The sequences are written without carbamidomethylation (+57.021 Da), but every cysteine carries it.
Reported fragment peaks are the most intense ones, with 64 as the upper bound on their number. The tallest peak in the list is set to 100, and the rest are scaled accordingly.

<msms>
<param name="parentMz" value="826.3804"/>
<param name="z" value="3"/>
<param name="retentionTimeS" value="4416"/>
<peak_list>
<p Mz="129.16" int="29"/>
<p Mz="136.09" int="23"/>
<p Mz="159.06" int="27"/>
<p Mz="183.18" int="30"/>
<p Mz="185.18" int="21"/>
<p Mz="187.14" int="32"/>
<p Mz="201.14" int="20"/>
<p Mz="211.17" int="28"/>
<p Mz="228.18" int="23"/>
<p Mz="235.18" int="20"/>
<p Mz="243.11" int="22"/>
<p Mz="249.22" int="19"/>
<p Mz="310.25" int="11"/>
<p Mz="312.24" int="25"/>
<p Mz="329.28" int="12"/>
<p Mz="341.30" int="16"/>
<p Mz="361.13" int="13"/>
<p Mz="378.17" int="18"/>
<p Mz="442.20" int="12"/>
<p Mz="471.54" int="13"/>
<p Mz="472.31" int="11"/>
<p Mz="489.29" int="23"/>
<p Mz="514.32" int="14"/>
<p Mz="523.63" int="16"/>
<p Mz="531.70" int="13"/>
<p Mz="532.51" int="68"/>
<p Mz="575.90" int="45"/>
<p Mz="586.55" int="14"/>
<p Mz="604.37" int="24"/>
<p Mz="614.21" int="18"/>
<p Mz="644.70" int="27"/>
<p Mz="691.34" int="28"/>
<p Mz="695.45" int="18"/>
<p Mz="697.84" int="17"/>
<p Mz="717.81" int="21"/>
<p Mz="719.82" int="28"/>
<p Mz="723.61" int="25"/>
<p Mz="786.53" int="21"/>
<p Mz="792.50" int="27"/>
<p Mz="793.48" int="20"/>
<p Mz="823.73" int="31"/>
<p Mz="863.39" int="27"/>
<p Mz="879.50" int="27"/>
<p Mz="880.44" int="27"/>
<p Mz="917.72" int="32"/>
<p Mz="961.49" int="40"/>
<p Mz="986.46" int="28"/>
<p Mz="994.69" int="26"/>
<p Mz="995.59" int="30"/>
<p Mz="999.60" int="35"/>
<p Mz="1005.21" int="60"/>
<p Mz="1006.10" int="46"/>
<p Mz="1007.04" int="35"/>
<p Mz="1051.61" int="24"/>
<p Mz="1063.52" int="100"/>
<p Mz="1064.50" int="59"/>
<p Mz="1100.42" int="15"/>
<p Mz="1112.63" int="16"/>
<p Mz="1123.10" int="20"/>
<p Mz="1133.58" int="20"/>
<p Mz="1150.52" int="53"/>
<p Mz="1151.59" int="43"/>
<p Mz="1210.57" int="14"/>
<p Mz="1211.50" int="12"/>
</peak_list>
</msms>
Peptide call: DMNQPSSSFFSVSPSSTSSATVAR - good
PTMs: none | Formula: C103H161N29O40S | Monoisotopic mass: 2476.1176 Da | Mass error: +0.7 ppm | Bonds covered: 8 of 23 | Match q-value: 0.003 | Species: Mus musculus
Interpreted peaks: y2-H2O at 228.18; b3 at 361.13; b4 at 489.29; y11++ at 532.51; y12++ at 575.90; y6 at 604.37; y7 at 691.34; y8 at 792.50; y9 at 879.50; y11 at 1063.52; y11 iso1 at 1064.50; y12 at 1150.52; y12 iso1 at 1151.59

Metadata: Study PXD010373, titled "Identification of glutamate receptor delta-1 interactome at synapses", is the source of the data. Organism(s): Mus musculus. The study maps proteins that bind the glutamate receptor delta-1 (GluD1) at developing synapses, to explain how it organises inhibitory synapses. GluD1 was immunoprecipitated from synaptic membrane fractions of postnatal day 15 mouse brains in three independent replicates, each compared with a control pull-down using total rabbit IgG. The sample: strain: Swiss; material: brain synaptic membrane fraction; time: postnatal day 15; extract: immunoprecipitation, on-bead tryptic digest. The proteins underwent trypsin digestion. MS instrument: Orbitrap Fusion Lumos | fragmentation: HCD. Expect fragment mass errors of up to 0.5 m/z.